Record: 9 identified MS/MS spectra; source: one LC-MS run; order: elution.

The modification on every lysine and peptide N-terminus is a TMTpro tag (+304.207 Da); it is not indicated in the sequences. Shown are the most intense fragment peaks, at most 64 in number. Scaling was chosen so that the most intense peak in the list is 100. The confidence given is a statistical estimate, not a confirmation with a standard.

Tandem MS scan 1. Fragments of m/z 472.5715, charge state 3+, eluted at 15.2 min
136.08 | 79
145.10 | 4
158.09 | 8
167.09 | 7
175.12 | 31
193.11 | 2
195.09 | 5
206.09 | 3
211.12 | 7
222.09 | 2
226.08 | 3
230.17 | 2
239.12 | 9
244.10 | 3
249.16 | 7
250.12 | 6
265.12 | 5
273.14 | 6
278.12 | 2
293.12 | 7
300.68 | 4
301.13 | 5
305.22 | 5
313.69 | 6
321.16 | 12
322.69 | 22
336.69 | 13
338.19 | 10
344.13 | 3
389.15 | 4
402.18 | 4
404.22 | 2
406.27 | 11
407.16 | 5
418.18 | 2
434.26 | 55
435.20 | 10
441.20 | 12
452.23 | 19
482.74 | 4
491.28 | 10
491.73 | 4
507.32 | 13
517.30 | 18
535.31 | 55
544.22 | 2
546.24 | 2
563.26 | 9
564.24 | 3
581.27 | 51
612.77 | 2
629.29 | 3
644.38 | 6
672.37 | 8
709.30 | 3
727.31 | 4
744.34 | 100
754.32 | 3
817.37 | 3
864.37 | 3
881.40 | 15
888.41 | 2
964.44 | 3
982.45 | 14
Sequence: ETHYENYR, very strong, 99%
Ion assignments: 175.12: y1+; 338.19: y2+; 452.23: y3+; 581.27: y4+; 744.34: y5+; 881.40: y6+; 441.20: y6++; 982.45: y7+; 491.73: y7++; 434.26: b1+; 535.31: b2+; 672.37: b3+; 336.69: b3++; 482.74: b5++; 158.09: y1-NH3+; 321.16: y2-NH3+; 435.20: y3-NH3+; 563.26: y4-H2O+; 564.24: y4-NH3+; 727.31: y5-NH3+; 864.37: y6-NH3+; 964.44: y7-H2O+; 517.30: b2-H2O+; 406.27: a1+; 507.32: a2+; 644.38: a3+; 211.12: internal TH-CO; 226.08: internal EN-H2O; 239.12: internal TH; 244.10: internal EN; 250.12: internal NY-CO; 265.12: internal YE-CO; 273.14: internal HY-CO; 278.12: internal NY; 293.12: internal YE; 301.13: internal HY; 389.15: internal YEN-H2O; 402.18: internal THY; 407.16: internal YEN; 544.22: internal HYEN; 136.08: Imm-Y; 305.22: cleaved tag

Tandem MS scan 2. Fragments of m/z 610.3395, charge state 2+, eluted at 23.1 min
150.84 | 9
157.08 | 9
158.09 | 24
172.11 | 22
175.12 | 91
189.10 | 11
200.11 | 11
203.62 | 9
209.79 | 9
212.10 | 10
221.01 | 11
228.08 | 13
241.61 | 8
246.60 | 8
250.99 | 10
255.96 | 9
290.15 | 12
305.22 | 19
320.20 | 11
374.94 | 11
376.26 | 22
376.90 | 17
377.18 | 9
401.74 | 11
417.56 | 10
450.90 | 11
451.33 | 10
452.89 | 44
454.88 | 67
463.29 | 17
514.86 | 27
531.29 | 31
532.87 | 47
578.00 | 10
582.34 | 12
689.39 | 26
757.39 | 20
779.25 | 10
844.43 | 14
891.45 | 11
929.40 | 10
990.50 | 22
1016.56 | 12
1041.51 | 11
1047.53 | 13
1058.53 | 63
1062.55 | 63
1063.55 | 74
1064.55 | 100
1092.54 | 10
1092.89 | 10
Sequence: ASPEIQDR, strong, 95%
Ion assignments: 175.12: y1+; 290.15: y2+; 531.29: y4+; 757.39: y6+; 844.43: y7+; 376.26: b1+; 463.29: b2+; 689.39: b4+; 158.09: y1-NH3+; 305.22: cleaved tag

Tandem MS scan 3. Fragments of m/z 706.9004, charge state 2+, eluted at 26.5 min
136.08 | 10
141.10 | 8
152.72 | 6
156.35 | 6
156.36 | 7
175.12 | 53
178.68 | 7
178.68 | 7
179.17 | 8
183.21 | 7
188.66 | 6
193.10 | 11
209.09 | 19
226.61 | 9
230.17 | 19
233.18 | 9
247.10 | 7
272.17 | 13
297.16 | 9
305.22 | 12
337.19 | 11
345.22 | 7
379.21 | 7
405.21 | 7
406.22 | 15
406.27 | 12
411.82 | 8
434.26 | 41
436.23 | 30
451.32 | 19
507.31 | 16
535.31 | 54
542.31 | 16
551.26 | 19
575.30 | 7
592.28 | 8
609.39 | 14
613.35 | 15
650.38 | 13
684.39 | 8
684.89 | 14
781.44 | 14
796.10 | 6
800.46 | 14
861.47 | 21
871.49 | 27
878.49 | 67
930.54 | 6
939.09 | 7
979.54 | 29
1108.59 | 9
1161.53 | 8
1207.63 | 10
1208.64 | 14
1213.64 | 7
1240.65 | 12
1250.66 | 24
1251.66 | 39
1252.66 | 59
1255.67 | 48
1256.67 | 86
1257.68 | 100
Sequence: ETPPAAPAQAR, very strong, 99%
Ion assignments: 175.12: y1+; 542.31: y5+; 613.35: y6+; 684.39: y7+; 781.44: y8+; 878.49: y9+; 979.54: y10+; 434.26: b1+; 535.31: b2+; 800.46: b5+; 871.49: b6+; 861.47: y9-NH3+; 406.27: a1+; 507.31: a2+; 297.16: internal PAQ; 337.19: internal PPAA; 305.22: cleaved tag

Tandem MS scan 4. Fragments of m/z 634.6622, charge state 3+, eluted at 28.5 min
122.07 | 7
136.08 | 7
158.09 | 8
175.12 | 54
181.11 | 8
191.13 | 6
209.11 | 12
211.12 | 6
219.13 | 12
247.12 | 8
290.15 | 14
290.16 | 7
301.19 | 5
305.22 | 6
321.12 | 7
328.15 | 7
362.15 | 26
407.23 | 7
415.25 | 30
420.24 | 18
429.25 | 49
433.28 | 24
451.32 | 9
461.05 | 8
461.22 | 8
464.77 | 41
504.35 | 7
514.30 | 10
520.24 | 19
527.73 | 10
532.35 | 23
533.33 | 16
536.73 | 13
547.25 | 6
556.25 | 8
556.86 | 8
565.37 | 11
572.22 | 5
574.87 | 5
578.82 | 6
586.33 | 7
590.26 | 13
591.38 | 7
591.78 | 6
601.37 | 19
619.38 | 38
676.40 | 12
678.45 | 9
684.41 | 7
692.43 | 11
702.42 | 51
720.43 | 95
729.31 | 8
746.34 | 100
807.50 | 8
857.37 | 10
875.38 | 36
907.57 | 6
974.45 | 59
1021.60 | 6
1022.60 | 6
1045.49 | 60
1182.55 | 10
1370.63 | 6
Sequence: GAVSTHAVEPETEDR, very strong, 99%
Ion assignments: 175.12: y1+; 290.15: y2+; 520.24: y4+; 746.34: y6+; 875.38: y7+; 974.45: y8+; 1045.49: y9+; 1182.55: y10+; 591.78: y10++; 1370.63: y12+; 433.28: b2+; 532.35: b3+; 619.38: b4+; 720.43: b5+; 429.25: b6++; 464.77: b7++; 514.30: b8++; 578.82: b9++; 158.09: y1-NH3+; 729.31: y6-NH3+; 857.37: y7-H2O+; 601.37: b4-H2O+; 702.42: b5-H2O+; 420.24: b6-H2O++; 504.35: a3+; 591.38: a4+; 692.43: a5+; 181.11: internal HA-CO; 209.11: internal HA; 328.15: internal PET; 572.22: internal PETED; 305.22: cleaved tag

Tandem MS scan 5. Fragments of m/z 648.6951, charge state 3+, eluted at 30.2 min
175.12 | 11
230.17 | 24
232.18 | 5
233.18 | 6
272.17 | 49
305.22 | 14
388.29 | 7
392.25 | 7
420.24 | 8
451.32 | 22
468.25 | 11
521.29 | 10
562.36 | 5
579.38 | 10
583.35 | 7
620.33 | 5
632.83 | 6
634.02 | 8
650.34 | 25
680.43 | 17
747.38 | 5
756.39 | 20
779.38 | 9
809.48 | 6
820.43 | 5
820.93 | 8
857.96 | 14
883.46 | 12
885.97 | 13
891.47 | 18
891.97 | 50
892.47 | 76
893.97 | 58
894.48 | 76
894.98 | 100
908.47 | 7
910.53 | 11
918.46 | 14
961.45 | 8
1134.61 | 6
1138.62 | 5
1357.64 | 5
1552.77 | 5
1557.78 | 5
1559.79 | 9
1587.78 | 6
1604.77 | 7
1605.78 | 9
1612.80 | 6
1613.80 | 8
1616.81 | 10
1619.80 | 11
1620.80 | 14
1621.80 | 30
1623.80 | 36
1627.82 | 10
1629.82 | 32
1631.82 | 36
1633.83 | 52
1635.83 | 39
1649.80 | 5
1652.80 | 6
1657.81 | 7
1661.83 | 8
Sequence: SEEERVTETQK, strong, 90%
Ion assignments: 451.32: y1+; 579.38: y2+; 680.43: y3+; 809.48: y4+; 910.53: y5+; 583.35: y7++; 392.25: b1+; 521.29: b2+; 650.34: b3+; 779.38: b4+; 468.25: b5++; 632.83: b8++; 747.38: b10++; 562.36: y2-NH3+; 918.46: b5-NH3+; 305.22: cleaved tag

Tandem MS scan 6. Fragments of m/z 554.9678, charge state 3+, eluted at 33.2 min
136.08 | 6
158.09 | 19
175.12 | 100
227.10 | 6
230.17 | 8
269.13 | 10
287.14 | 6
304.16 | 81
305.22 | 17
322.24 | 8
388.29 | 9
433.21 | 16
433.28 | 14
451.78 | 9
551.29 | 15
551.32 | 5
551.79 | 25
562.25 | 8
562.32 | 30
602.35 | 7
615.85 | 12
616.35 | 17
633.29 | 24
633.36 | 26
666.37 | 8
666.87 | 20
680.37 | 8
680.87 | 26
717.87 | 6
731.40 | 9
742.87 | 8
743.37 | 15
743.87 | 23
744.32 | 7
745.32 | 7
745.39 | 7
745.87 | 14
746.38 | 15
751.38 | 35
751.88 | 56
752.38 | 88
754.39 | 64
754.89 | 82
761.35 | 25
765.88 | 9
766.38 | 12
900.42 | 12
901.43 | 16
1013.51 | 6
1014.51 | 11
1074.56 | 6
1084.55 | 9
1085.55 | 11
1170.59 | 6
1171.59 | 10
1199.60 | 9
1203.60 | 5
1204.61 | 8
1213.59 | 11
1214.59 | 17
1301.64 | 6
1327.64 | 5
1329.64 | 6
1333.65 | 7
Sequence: QEALRQAEEER, very strong, 99%
Ion assignments: 175.12: y1+; 304.16: y2+; 433.21: y3+; 562.25: y4+; 633.29: y5+; 761.35: y6+; 551.29: y9++; 433.28: b1+; 562.32: b2+; 633.36: b3+; 451.78: b5++; 551.32: b7++; 615.85: b8++; 680.37: b9++; 158.09: y1-NH3+; 287.14: y2-NH3+; 744.32: y6-NH3+; 900.42: y7-NH3+; 1013.51: y8-NH3+; 1084.55: y9-NH3+; 1213.59: y10-NH3+; 305.22: cleaved tag; 616.35: b8++ iso1; 1085.55: y9-NH3+ iso1; 1214.59: y10-NH3+ iso1

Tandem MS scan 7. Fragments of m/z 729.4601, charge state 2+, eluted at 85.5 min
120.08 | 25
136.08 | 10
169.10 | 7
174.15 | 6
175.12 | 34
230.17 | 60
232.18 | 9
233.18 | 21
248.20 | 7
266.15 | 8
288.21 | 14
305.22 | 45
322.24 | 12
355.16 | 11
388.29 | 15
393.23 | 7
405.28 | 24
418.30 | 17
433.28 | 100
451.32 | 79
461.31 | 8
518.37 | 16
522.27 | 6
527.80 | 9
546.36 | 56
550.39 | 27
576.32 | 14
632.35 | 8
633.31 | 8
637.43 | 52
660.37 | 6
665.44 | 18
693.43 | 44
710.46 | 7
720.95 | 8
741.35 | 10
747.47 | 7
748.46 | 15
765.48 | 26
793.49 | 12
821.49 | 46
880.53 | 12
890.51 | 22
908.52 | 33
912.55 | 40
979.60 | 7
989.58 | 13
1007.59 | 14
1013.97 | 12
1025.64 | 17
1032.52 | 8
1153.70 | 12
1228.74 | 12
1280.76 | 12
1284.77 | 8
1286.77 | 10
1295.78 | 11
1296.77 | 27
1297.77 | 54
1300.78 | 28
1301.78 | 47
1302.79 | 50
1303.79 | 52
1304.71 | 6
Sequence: QLFQSVK, very strong, 99%
Ion assignments: 451.32: y1+; 550.39: y2+; 637.43: y3+; 765.48: y4+; 912.55: y5+; 1025.64: y6+; 433.28: b1+; 546.36: b2+; 693.43: b3+; 821.49: b4+; 908.52: b5+; 1007.59: b6+; 747.47: y4-H2O+; 748.46: y4-NH3+; 890.51: b5-H2O+; 989.58: b6-H2O+; 405.28: a1+; 518.37: a2+; 665.44: a3+; 793.49: a4+; 880.53: a5+; 979.60: a6+; 720.95: parent-NH3++; 120.08: Imm-F; 305.22: cleaved tag

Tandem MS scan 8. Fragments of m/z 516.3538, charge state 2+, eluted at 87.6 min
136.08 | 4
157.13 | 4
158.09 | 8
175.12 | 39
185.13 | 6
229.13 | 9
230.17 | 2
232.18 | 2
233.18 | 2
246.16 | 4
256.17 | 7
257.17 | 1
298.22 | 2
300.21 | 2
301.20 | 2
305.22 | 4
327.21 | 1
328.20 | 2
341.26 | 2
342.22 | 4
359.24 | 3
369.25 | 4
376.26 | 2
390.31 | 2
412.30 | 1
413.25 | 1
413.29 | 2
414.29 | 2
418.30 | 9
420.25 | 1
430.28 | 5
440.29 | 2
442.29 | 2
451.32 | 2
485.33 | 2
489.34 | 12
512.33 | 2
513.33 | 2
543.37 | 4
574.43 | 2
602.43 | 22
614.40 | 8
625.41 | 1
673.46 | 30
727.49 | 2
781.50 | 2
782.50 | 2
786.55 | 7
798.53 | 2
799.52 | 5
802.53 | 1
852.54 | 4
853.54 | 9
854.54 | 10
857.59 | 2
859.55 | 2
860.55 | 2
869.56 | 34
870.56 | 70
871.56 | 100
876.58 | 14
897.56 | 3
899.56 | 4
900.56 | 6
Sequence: LALALAR, very strong, 99%
Ion assignments: 175.12: y1+; 246.16: y2+; 359.24: y3+; 430.28: y4+; 543.37: y5+; 614.40: y6+; 418.30: b1+; 489.34: b2+; 602.43: b3+; 673.46: b4+; 786.55: b5+; 857.59: b6+; 158.09: y1-NH3+; 229.13: y2-NH3+; 342.22: y3-NH3+; 413.25: y4-NH3+; 390.31: a1+; 574.43: a3+; 256.17: internal ALA; 298.22: internal LAL; 369.25: internal ALAL; 305.22: cleaved tag

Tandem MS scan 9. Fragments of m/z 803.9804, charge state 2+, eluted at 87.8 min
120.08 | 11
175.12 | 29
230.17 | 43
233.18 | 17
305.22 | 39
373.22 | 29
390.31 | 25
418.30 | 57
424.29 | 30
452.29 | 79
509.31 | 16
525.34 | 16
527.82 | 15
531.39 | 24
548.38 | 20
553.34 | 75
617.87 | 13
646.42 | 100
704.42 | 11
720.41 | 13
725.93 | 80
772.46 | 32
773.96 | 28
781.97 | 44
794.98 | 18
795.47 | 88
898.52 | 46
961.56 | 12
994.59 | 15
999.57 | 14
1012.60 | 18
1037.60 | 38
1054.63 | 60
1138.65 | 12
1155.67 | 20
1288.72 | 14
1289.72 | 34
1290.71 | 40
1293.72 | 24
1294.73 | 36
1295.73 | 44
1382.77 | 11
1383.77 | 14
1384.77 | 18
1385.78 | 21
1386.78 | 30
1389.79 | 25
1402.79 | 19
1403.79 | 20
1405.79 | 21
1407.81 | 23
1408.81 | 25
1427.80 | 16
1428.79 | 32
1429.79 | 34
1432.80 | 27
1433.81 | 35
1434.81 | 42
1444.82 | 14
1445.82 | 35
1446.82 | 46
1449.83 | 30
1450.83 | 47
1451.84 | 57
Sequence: FTPPAFIRPTR, strong, 90%
Ion assignments: 175.12: y1+; 373.22: y3+; 1054.63: y9+; 527.82: y9++; 1155.67: y10+; 452.29: b1+; 553.34: b2+; 617.87: b8++; 772.46: y6-NH3+; 1037.60: y9-NH3+; 1138.65: y10-NH3+; 424.29: a1+; 525.34: a2+; 794.98: parent-H2O++; 795.47: parent-NH3++; 120.08: Imm-F; 305.22: cleaved tag

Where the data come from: This sample is of Mus musculus origin. Experimental condition: run type: fraction series; material: neocortex; fraction: basic pH fraction 30. Protein cleavage by trypsin. Mass spectrometer: Orbitrap Exploris 480. Fragmentation method: HCD.